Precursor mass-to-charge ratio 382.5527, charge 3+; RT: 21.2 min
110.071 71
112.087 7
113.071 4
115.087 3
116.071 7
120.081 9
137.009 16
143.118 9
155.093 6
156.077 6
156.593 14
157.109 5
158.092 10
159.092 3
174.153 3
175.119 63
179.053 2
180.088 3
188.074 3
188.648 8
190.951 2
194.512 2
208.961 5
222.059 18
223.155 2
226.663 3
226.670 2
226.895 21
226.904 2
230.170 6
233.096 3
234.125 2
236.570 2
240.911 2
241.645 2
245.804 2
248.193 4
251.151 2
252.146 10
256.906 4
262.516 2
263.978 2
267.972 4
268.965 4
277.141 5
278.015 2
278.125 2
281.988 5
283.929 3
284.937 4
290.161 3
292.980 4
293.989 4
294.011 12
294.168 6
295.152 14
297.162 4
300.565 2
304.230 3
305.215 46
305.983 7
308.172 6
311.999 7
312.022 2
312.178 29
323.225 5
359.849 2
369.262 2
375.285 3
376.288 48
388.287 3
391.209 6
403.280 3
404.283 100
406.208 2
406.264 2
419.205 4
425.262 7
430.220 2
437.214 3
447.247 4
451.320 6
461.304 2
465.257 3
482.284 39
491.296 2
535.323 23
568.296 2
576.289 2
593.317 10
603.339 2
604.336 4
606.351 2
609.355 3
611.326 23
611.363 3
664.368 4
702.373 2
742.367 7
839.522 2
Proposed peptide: [+304.2071]-VMEGLHR
Est. probability: 0.99
Lower-ranked matches: -
Chemical formula: C43[13C]7H85N13[15N]2O13S
Precursor error: +1.3 ppm
Intensity explained: 63%
Cleavages seen: 6 of 6
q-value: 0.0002
Source protein: UDP-glucose:glycoprotein glucosyltransferase 1 (UGGT1, Q9NYU2)
Taxon: Homo sapiens
Precursor neutral mass: 1144.636 Da
Residues the ladder does not order: none
What each peak is:
imm(H) 110.071
imm(R-NH3) 112.087
y2 2+ 156.593
y1-H2O 157.109
y1-NH3 158.092
y1 175.119
int LH-CO 223.155
y4 2+ 241.645
int LH 251.151
y2-H2O 294.168
y2-NH3 295.152
y5-H2O 2+ 297.162
cleaved tag 305.215
int GLH 308.172
y2 312.178
a1 376.288
b1 404.283
y3 425.262
int EGLH 437.214
y4-NH3 465.257
y4 482.284
b2 535.323
y5-H2O 593.317
y5 611.326
b3 664.368
y6 742.367

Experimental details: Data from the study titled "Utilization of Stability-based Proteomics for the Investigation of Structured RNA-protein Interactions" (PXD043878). Material from Homo sapiens was analysed. Conditions of this sample: strain: LNCaP; material: nuclear lysate. Proteins were digested with trypsin. Mass spectrometer: Orbitrap Exploris 480. Fragmentation method: HCD.